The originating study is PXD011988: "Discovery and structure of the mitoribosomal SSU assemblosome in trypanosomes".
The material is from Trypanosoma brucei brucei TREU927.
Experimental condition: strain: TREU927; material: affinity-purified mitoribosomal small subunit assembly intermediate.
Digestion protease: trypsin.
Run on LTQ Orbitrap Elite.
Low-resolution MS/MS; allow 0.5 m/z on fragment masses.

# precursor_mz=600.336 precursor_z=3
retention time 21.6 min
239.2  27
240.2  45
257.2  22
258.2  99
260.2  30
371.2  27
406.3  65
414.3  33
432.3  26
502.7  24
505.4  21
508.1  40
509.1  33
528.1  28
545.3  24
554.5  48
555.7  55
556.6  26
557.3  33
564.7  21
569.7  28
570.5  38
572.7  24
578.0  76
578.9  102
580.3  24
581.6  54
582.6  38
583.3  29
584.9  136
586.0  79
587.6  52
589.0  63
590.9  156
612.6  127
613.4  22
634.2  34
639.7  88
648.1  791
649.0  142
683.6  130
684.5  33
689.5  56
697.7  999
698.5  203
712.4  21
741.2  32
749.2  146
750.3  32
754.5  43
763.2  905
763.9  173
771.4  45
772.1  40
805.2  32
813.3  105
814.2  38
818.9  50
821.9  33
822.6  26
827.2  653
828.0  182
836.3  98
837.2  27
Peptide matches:
1) RQERPITSAALAVMQK [secure]
Modified residues: none
Formula: C76H135N25O23S
Explained intensity: 54%
Bonds covered: 7 of 15
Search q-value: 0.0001
Protein: Uncharacterized protein (Tb11.01.2340, Q383M2)
Protein positions: 228-243
Taxon: Trypanosoma brucei
Order not shown by the fragments: R1-E3, R4-A10
Labelled peaks: y2-NH3 258.2 | y3 406.3 | b3 414.3 | y4 505.4 | b11(2+) 612.6 | b12(2+) 648.1 | y6 689.5 | b13(2+) 697.7 | b14(2+) 763.2 | b15(2+) 827.2